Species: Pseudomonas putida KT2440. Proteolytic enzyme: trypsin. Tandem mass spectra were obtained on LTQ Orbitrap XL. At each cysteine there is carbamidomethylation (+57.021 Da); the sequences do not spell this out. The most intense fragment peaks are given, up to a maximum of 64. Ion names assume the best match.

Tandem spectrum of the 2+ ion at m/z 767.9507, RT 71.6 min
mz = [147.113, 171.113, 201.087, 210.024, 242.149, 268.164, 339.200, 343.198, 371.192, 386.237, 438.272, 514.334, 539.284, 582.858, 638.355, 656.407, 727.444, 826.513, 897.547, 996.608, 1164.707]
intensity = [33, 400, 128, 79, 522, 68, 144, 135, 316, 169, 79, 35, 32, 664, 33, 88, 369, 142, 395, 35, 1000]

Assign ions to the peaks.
{"147.11": "y1+ +K", "386.24": "y4+ +PAA", "514.33": "y5+ +K", "656.41": "y7+ +AA", "727.44": "y8+ +A", "826.51": "y9+ +V", "897.55": "y10+ +A", "1164.71": "y13+ +PAV", "582.86": "y13++", "171.11": "b2+ +VA", "242.15": "b3+ +A", "371.19": "b4+ +E", "539.28": "b6+ +PA", "638.36": "b7+ +V", "343.20": "a4+", "201.09": "AE internal", "268.16": "PAV internal", "339.20": "PAVA internal", "438.27": "PAVAV internal"}

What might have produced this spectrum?
VAAEPAVAVAAAKPAAK - almost certain, 99%

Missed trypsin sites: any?
Missed cleavages: none.

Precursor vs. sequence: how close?
Calculated m/z 767.9512 implies an error of -0.7 ppm.

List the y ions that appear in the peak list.
y1, y4, y5, y7, y8, y9, y10 and y13.

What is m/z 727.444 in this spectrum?
m/z 727.444: y8+, the last 8 residues (AAAKPAAK), charge 1+.